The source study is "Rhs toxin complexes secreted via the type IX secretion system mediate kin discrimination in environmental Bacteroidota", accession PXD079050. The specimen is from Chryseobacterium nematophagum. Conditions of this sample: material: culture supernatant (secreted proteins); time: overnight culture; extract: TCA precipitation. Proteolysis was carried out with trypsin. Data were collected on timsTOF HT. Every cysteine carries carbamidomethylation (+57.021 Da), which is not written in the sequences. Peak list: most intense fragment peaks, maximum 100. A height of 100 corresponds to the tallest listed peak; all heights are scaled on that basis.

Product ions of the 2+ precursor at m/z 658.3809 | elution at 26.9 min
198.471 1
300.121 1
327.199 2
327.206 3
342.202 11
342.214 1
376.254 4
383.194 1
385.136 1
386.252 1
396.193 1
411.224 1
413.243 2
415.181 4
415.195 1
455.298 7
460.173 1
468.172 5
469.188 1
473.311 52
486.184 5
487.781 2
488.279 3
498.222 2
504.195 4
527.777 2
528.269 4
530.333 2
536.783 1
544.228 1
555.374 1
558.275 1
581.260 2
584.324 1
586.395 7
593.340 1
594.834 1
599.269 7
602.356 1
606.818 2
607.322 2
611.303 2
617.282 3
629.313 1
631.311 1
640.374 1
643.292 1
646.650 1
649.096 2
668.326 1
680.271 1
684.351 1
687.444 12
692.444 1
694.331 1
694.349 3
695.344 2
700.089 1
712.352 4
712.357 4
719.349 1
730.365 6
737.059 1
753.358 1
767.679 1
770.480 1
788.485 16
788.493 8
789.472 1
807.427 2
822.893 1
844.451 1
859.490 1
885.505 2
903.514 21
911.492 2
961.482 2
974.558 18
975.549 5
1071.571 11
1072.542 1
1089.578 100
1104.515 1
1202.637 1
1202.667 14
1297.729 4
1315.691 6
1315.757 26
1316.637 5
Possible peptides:
#1 LIDAN(+0.98)TTIPTKK: 0.99
Modifications: deamidation on N5
Formula: C58H102N14O20
Error: +5.9 ppm
Organism: Chryseobacterium nematophagum
Observed mass: 1314.747 Da
Order not shown by the fragments: T10-K12
Peak labels:
y3	376.25
y4	473.31
y5	586.40
y6	687.44
y7	788.49
y8	903.51
y9	974.56
y9^2+	487.78
y10	1089.58
y11	1202.67
b3	342.20
b4	413.24
b5	528.27
b6	629.31
b7	730.37
y4-H2O	455.30
y7-H2O	770.48
y8-H2O	885.51
y10-H2O	1071.57
y10-NH3	1072.54
y10-NH3^2+	536.78
b6-H2O	611.30
b7-H2O	712.35
prec	1315.76
internal-PTK	327.21
internal-IDAN(+0.98)	415.18